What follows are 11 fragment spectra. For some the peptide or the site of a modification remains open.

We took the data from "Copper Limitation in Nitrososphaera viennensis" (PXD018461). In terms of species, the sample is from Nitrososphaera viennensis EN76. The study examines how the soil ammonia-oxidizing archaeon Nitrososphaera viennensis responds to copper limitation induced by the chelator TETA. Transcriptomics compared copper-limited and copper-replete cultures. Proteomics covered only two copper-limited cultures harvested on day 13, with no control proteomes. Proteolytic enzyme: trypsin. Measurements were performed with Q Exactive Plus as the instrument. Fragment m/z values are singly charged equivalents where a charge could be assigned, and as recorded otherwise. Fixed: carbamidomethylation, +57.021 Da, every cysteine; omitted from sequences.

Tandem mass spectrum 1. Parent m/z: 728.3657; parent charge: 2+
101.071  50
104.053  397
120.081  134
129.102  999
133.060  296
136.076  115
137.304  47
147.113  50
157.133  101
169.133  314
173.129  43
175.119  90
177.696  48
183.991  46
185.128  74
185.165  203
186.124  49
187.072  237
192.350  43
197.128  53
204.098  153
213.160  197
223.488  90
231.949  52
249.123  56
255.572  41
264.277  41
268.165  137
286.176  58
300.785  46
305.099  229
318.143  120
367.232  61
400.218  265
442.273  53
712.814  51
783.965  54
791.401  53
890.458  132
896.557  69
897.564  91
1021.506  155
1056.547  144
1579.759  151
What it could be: no confident match

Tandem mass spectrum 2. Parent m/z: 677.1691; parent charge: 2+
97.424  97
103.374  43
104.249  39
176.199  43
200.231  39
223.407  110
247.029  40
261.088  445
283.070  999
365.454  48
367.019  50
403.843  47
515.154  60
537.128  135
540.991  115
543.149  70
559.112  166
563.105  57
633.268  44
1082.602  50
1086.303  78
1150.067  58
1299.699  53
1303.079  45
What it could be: unassigned

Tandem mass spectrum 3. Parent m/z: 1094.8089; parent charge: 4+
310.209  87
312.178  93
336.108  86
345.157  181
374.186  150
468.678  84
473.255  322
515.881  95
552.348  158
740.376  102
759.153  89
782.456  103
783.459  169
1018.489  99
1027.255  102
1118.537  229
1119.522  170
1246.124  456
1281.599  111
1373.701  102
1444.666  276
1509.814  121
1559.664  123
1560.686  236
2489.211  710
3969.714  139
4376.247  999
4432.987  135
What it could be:
1. VMGGKPLVYLDNAATTQKPLAVIDAIHDYYTNYNSNIHR (0.90)
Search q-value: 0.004 | Residues whose order the peaks leave open: V1-G4, P6-V8, Y9-K18, P19-H27, T31-Y33, N34-I37, H38-R39
Interpreted peaks: 312.178 y2 | 740.376 y6 | 1118.537 y9 | 1281.599 y10 | 1444.666 y11 | 1559.664 y12 | 2489.211 y21 | 345.157 b4 | 473.255 b5 | 782.456 b8 | 310.209 internal PLV | 374.186 internal MGGK

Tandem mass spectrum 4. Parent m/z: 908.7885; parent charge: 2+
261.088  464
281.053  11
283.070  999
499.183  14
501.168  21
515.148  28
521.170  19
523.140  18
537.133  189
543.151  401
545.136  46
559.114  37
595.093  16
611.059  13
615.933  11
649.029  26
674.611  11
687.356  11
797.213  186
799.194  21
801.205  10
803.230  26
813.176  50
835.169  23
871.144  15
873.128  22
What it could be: no peptide assigned

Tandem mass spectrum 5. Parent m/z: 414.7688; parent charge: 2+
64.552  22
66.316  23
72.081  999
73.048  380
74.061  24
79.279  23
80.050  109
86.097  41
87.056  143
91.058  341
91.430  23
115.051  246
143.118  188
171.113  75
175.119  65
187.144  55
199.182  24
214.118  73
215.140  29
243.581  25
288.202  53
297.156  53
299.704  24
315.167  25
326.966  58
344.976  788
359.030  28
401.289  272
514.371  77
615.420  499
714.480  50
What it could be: unknown

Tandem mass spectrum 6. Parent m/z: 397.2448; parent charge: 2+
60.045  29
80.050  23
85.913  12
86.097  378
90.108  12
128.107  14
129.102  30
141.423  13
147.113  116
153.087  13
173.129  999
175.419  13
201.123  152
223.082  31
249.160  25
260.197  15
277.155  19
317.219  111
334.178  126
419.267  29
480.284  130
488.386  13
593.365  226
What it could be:
1. SIIYGIK (0.90)
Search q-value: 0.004 | Residues whose order the peaks leave open: S1-I2
Interpreted peaks: 147.113 y1 | 260.197 y2 | 317.219 y3 | 480.284 y4 | 593.365 y5 | 201.123 b2 | 129.102 y1-H2O | 60.045 a1 | 173.129 a2 | 249.160 internal IY-CO | 277.155 internal IY | 334.178 internal IYG | 86.097 imm L/I

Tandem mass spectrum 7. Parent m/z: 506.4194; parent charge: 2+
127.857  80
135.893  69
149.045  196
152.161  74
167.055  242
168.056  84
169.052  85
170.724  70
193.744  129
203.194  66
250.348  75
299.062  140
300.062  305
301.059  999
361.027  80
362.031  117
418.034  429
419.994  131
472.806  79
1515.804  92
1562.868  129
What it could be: unassigned

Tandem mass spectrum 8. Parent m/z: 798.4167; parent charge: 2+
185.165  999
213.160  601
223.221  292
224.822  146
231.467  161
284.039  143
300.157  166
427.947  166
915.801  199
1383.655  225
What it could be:
1. VILGEIEDEEKGHK (0.55)
Interpreted peaks: 1383.655 y12 | 213.160 b2 | 185.165 a2 | 300.157 internal LGE

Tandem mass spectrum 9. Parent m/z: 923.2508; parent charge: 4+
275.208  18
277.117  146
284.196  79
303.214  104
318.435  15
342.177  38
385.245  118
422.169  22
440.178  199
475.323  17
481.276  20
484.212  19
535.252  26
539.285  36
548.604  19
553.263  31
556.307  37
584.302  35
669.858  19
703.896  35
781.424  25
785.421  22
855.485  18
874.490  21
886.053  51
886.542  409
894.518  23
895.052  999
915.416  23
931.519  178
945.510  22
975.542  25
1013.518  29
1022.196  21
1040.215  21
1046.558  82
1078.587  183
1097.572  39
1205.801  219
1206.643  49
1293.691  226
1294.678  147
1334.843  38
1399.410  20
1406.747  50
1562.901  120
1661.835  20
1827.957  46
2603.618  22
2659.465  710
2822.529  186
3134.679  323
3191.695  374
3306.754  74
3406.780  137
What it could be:
1. ALVTNGPNTYPGANYIIRPDGVKIRLDYVTDRK (0.90)
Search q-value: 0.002 | Residues whose order the peaks leave open: A1-V3, P7-T9, P11-D20, G21-K23, I24-D27, Y28-D31, R32-K33
Interpreted peaks: 303.214 y2 | 781.424 y6 | 1562.901 y13 | 2659.465 y23 | 2822.529 y24 | 3134.679 y27 | 3191.695 y28 | 3406.780 y30 | 284.196 b3 | 385.245 b4 | 556.307 b6 | 1206.643 b23(2+) | 481.276 b5-H2O | 539.285 b6-NH3

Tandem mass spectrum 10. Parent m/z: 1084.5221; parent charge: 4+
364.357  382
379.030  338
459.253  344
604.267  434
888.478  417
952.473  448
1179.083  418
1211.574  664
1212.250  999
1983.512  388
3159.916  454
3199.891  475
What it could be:
1. DIFNNVYDSATFRDPYTGEIIPMRTQWTDISTQGPTGK (0.60)
Interpreted peaks: 459.253 y5 | 888.478 y9 | 952.473 y17(2+) | 1211.574 y32(3+) | 604.267 b5

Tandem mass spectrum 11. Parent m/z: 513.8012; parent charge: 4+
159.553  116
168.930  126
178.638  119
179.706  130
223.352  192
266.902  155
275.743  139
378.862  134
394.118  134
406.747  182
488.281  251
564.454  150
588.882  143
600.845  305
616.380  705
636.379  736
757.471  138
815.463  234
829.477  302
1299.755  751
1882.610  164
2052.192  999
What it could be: unknown